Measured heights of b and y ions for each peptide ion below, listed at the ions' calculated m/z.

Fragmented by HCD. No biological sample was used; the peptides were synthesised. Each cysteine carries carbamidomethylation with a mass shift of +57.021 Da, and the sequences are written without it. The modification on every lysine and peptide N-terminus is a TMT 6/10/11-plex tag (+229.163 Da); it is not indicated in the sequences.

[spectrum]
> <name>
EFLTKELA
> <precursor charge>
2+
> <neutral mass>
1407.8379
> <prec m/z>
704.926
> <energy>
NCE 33
#mz I Ion
359.2128 47 b(1)
506.2812 23 b(2)
539.3391 31 b(5)^2
603.8604 96 b(6)^2
619.3653 22 b(3)
660.4024 100 b(7)^2
689.4395 14 y(4)
720.4130 11 b(4)
790.4872 21 y(5)
903.5712 15 y(6)
1050.6396 22 y(7)

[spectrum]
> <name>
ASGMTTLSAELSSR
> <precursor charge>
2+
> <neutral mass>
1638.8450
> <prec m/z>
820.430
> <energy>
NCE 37
#mz I Ion
175.1190 100 y(1)
262.1510 14 y(2)
301.2073 81 b(1)
349.1830 17 y(3)
388.2393 31 b(2)
445.2608 40 b(3)
462.2671 53 y(4)
576.3013 35 b(4)
591.3097 9 y(5)
662.3468 15 y(6)
677.3490 38 b(5)
749.3788 24 y(7)
778.3967 53 b(6)
862.4629 16 y(8)
891.4807 32 b(7)
963.5106 26 y(9)
978.5128 31 b(8)
1049.5498 15 b(9)
1064.5582 23 y(10)
1178.5924 31 b(10)
1195.5988 9 y(11)
1252.6201 15 y(12)
1291.6765 7 b(11)
1339.6522 47 y(13)
1465.7406 28 b(13)

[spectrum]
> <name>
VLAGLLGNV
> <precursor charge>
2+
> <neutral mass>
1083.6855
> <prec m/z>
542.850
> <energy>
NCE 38
#mz I Ion
118.0863 2 y(1)
232.1292 8 y(2)
289.1506 3 y(3)
329.2386 14 b(1)
442.3227 13 b(2)
513.3598 14 b(3)
570.3813 76 b(4)
683.4653 100 b(5)
796.5494 13 b(6)
853.5709 11 b(7)
967.6138 3 b(8)

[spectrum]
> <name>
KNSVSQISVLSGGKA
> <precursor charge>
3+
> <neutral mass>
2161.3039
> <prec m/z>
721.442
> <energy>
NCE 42
#mz I Ion
294.2177 8 b(1)^2
351.2392 9 b(2)^2
394.7552 42 b(3)^2
444.2894 31 b(4)^2
447.3128 10 y(2)
487.8054 47 b(5)^2
504.3343 13 y(3)
551.8347 100 b(6)^2
561.3558 35 y(4)
587.4281 20 b(1)
608.3767 19 b(7)^2
638.3771 4 y(11)^2
648.3878 59 y(5)
651.8927 22 b(8)^2
701.4710 10 b(2)
761.4719 37 y(6)
788.5031 11 b(3)
860.5403 10 y(7)
887.5715 11 b(4)
947.5723 18 y(8)
974.6035 12 b(5)
1102.6621 10 b(6)

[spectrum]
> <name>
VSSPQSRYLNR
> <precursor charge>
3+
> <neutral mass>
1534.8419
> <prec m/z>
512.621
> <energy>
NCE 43
#mz I Ion
175.1190 62 y(1)
289.1619 11 y(2)
329.2386 21 b(1)
361.2088 2 y(5)^2
402.2459 13 y(3)
404.7249 4 y(6)^2
416.2707 32 b(2)
468.7541 2 y(7)^2
486.2772 27 b(7)^2
503.3027 100 b(3)
517.2805 11 y(8)^2
560.7965 5 y(9)^2
565.3093 28 y(4)
567.8089 9 b(8)^2
604.3126 21 y(10)^2
624.3509 6 b(9)^2
681.3724 18 b(10)^2
728.4140 7 b(5)
815.4460 3 b(6)
1207.6178 2 y(10)

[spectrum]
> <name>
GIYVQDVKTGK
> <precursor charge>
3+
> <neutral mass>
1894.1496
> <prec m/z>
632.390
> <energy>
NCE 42
#mz I Ion
287.1917 98 b(1)
376.2757 25 y(1)
400.2757 88 b(2)
433.2972 43 y(2)
446.3050 15 y(4)^2
495.8392 100 y(5)^2
534.3448 58 y(3)
553.3527 9 y(6)^2
563.3391 76 b(3)
617.3820 10 y(7)^2
662.4075 33 b(4)
666.9162 11 y(8)^2
681.4133 9 b(8)^2
731.9371 3 b(9)^2
748.4479 13 y(9)^2
760.4479 2 b(10)^2
790.4661 14 b(5)
804.9899 4 y(10)^2
891.6028 8 y(4)
905.4930 56 b(6)
990.6712 4 y(5)
1004.5614 11 b(7)
1105.6981 6 y(6)
1233.7567 5 y(7)
1332.8251 2 y(8)

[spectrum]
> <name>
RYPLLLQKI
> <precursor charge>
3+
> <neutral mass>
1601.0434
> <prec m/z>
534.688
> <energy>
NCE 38
#mz I Ion
132.1019 12 y(1)
193.6393 16 b(1)^2
275.1710 7 b(2)^2
323.6974 12 b(3)^2
380.2394 38 b(4)^2
386.2713 19 b(1)
436.7814 65 b(5)^2
489.3598 79 y(2)
493.3234 42 b(6)^2
557.3527 45 b(7)^2
617.4184 100 y(3)
730.5024 73 y(4)
759.4715 22 b(4)
843.5865 24 y(5)
872.5555 39 b(5)
985.6396 10 b(6)
1053.7234 9 y(7)

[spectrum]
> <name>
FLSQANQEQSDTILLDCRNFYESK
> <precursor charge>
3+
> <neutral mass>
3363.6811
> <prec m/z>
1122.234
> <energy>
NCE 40
#mz I Ion
376.2757 23 y(1)
377.2386 100 b(1)
463.3078 44 y(2)
490.3227 61 b(2)
577.3547 44 b(3)
586.8167 3 y(7)^2
592.3503 22 y(3)
666.8320 67 y(8)^2
705.4133 54 b(4)
724.3455 3 y(9)^2
755.4137 25 y(4)
776.4504 38 b(5)
780.8875 2 y(10)^2
837.4296 4 y(11)^2
890.4933 32 b(6)
893.9716 2 y(12)^2
902.4821 14 y(5)
944.4954 15 y(13)^2
1016.5250 18 y(6)
1018.5519 21 b(7)
1045.5249 4 y(15)^2
1109.5542 2 y(16)^2
1147.5945 20 b(8)
1172.6261 3 y(7)
1174.0756 3 y(17)^2
1275.6531 8 b(9)
1330.6448 2 y(20)^2
1332.6567 33 y(8)
1362.6851 3 b(10)
1438.1901 3 y(22)^2
1447.6837 6 y(9)
1477.7120 11 b(11)
1560.7678 9 y(10)
1578.7598 5 b(12)
1673.8518 9 y(11)
1804.9279 2 b(14)
1887.9836 3 y(13)

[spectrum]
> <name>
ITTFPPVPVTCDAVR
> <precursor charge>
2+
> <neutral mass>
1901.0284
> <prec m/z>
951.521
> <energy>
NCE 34
#mz I Ion
175.1190 15 y(1)
343.2543 32 b(1)
345.2245 26 y(3)
444.3019 21 b(2)
460.2514 3 y(4)
545.3496 44 b(3)
605.8161 12 y(11)^2
692.4180 73 b(4)
789.4708 6 b(5)
917.4509 20 y(8)
985.5920 13 b(7)
1113.5721 15 y(10)
1210.6249 100 y(11)
1357.6932 15 y(12)
1458.7410 10 y(13)
1559.7887 19 y(14)